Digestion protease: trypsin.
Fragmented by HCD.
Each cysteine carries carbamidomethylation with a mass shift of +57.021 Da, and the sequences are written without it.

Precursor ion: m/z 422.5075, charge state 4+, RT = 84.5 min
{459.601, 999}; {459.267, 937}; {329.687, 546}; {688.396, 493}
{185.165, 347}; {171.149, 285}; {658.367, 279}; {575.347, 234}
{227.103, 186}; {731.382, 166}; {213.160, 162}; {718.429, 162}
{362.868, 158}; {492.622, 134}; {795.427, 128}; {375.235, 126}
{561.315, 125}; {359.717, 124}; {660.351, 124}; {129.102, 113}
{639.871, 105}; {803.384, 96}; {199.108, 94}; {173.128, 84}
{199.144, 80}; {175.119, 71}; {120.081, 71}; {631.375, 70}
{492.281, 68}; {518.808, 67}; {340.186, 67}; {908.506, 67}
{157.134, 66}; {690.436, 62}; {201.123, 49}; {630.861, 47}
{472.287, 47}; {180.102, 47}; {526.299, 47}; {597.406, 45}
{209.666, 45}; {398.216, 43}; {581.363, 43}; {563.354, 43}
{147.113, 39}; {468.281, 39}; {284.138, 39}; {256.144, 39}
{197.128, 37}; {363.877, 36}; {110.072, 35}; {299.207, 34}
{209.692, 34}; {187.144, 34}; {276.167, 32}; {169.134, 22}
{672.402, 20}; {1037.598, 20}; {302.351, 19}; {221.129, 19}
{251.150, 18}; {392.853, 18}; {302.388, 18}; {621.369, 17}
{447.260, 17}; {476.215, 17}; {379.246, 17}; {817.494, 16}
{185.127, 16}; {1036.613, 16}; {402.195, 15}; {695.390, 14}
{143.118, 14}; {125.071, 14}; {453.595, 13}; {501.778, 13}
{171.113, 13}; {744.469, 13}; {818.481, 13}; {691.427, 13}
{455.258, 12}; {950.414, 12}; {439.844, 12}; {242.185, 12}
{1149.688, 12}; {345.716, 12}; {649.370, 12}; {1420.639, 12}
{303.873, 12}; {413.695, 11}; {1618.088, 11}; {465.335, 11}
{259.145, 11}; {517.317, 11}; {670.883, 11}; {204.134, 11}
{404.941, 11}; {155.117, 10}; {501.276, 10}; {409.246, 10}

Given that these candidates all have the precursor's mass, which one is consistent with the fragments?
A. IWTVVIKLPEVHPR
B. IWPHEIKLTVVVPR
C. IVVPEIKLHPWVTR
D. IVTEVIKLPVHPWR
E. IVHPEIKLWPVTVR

C, which is IVVPEIKLHPWVTR. Matched b and y ions by option: 1 for A, 1 for B, 17 for C, 4 for D and 6 for E.

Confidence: 99%
Annotation: 110.072 imm. H, 169.134 internal VP-CO, 171.149 internal VV-CO, 173.128 internal VT-CO, 175.119 y1, 185.165 a2, 197.128 internal VP, 199.108 internal PE-CO, 199.144 internal VV, 201.123 internal VT, 213.160 b2, 227.103 internal PE, 242.185 internal IK, 251.150 internal LH, 256.144 internal PW-CO, 276.167 y2, 284.138 internal PW, 329.687 y5^2, 340.186 internal PEI, 375.235 y3, 379.246 internal KLH, 398.216 y6^2, 459.267 y11^3, 459.601 y11^3 isotope, 468.281 internal PEIK, 518.808 y8^2, 561.315 y4, 575.347 y9^2, 581.363 internal PEIKL, 630.861 y10-H2O^2, 639.871 y10^2, 658.367 y5, 688.396 y11^2, 718.429 internal PEIKLH, 795.427 y6, 908.506 y7, 1036.613 y8, 1149.688 y9